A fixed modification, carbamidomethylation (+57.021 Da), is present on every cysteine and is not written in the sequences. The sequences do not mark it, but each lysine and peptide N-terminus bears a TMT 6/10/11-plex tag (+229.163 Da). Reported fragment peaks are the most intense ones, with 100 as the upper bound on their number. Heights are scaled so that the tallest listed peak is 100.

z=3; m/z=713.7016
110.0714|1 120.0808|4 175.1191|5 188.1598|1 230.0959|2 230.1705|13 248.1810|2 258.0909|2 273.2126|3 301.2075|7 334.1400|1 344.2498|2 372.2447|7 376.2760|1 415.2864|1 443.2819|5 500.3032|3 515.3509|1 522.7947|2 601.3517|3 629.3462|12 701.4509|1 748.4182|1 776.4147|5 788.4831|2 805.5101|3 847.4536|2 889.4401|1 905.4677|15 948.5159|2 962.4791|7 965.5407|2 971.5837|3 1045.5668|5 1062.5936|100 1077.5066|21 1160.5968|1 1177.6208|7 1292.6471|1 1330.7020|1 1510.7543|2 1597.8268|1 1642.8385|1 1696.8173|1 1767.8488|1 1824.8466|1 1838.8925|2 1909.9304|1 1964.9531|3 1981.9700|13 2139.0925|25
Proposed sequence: AAAGEFADDPCSSVKR - 99%
Modifications: only the fixed ones
Formula: C85[13C]8H149N23[15N]2O30S
Theoretical neutral mass: 2138.0832 Da
Explained intensity: 85%
Bonds covered: 12 of 15
Source protein: Catenin alpha-1 (CTNNA1, P35221)
Order not shown by the fragments: S12-K15
Peak annotations: imm(F) (120.08) | y1 (175.12) | PC-CO internal (230.10) | whole tag (230.17) | PC internal (258.09) | a1 (273.21) | b1 (301.21) | GEF internal (334.14) | a2 (344.25) | b2 (372.24) | a3 (415.29) | b3 (443.28) | b4 (500.30) | y2-NH3 (515.35) | y7-H2O^2 (522.79) | a5 (601.35) | b5 (629.35) | y4-NH3 (701.45) | a6 (748.42) | b6 (776.41) | y5-NH3 (788.48) | y5 (805.51) | b7 (847.45) | y6-NH3 (948.52) | b8 (962.48) | y6 (965.54) | y7-NH3 (1045.57) | y7 (1062.59) | b9 (1077.51) | y8-NH3 (1160.60) | y8 (1177.62) | y9 (1292.65) | y11 (1510.75) | y13 (1696.82) | y14 (1767.85) | y15 (1838.89) | precursor (2139.09)

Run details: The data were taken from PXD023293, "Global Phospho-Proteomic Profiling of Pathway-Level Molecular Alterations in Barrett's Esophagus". Sample organism: Homo sapiens. Sample conditions: material: esophageal biopsy; multiplexed: Barrett's esophagus, paired adjacent normal and non-Barrett's control biopsies. Protease for the digest: trypsin. The mass spectrometer used for acquisition was Q Exactive HF-X. Note that fragments of known charge are reported as if singly charged.